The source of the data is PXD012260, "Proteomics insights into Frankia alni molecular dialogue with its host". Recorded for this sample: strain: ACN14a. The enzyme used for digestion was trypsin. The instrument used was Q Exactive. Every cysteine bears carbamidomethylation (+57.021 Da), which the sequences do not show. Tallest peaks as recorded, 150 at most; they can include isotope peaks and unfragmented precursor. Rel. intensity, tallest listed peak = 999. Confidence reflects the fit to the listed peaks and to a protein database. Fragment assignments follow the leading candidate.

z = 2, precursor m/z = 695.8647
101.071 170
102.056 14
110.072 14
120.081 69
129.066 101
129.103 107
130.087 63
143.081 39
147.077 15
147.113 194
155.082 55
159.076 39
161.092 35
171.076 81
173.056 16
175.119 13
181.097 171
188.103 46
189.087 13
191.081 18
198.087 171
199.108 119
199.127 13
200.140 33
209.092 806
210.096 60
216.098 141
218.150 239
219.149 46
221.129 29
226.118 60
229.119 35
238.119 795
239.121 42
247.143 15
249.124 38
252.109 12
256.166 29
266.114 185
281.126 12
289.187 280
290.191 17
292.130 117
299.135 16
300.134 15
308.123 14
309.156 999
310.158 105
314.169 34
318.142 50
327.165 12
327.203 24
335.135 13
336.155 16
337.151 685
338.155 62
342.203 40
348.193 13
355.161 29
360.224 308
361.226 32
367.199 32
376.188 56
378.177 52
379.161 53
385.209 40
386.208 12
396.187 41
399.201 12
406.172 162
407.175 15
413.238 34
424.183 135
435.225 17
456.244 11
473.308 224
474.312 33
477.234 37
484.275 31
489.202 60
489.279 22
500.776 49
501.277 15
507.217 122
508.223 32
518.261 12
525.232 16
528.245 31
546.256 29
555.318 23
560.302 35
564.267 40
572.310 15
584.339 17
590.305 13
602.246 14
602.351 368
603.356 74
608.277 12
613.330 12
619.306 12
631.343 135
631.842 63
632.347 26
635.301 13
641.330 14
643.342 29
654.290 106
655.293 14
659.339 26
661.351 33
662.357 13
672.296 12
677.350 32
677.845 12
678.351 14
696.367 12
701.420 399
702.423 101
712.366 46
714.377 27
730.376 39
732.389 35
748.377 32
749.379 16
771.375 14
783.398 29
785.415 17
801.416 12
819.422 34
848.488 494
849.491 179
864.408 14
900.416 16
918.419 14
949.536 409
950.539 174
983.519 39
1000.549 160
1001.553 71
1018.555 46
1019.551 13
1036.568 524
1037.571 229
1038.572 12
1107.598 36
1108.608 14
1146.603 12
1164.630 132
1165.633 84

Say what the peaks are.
[(101.071, "int(GA-28)"), (102.056, "a1"), (120.081, "imm F"), (129.066, "int(GA)"), (129.103, "y1-18"), (130.087, "y1-17"), (143.081, "int(AA)"), (147.113, "y1"), (155.082, "int(PG)"), (159.076, "int(AS)"), (161.092, "int(ST-28)"), (171.076, "int(ST-18)"), (189.087, "int(ST)"), (198.087, "int(GAS-18)"), (199.108, "a2"), (200.140, "y2-18"), (209.092, "b2-18"), (210.096, "b2-18 13C"), (216.098, "int(GAS)"), (218.150, "y2"), (219.149, "int(FV-28)"), (221.129, "int(TF-28)"), (226.118, "int(PGA)"), (229.119, "int(VE)"), (247.143, "int(FV)"), (249.124, "int(TF)"), (256.166, "int(LAA)"), (266.114, "b3-18"), (289.187, "y3"), (290.191, "y3 13C"), (314.169, "int(ELA)"), (318.142, "int(STF-18)"), (327.165, "a4"), (327.203, "int(LAAA)"), (336.155, "int(STF)"), (337.151, "b4-18"), (338.155, "b4-18 13C"), (342.203, "int(VEL)"), (348.193, "int(TFV)"), (355.161, "b4"), (360.224, "y4"), (361.226, "y4 13C"), (376.188, "int(FVE)"), (385.209, "int(ELAA)"), (413.238, "int(VELA)"), (424.183, "b5-18"), (435.225, "int(STFV)"), (473.308, "y5"), (474.312, "y5 13C"), (477.234, "int(TFVE)"), (525.232, "b6-18"), (584.339, "y6-18"), (602.351, "y6"), (603.356, "y6 13C"), (631.343, "y13(2+)"), (631.842, "y13(2+) 13C"), (632.347, "y13(2+) 13C2"), (672.296, "b7-18"), (701.420, "y7"), (702.423, "y7 13C"), (771.375, "b8-18"), (848.488, "y8"), (849.491, "y8 13C"), (900.416, "b9-18"), (918.419, "b9"), (949.536, "y9"), (950.539, "y9 13C"), (1018.555, "y10-18"), (1019.551, "y10-18 13C"), (1036.568, "y10"), (1037.571, "y10 13C"), (1038.572, "y10 13C2"), (1107.598, "y11"), (1108.608, "y11 13C"), (1164.630, "y12"), (1165.633, "y12 13C")]

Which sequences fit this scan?
EPGASTFVELAAAK, 0.99

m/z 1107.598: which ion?
For m/z 1107.598, the assignment is y11: the last 11 residues (ASTFVELAAAK), charge 1+.

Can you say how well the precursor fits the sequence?
The theoretical value, m/z 695.8643, yields a relative error of +0.6 ppm.

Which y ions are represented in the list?
y1, y2, y3, y4, y5, y6, y7, y8, y9, y10, y11, y12 and y13.

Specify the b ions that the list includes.
b4 and b9.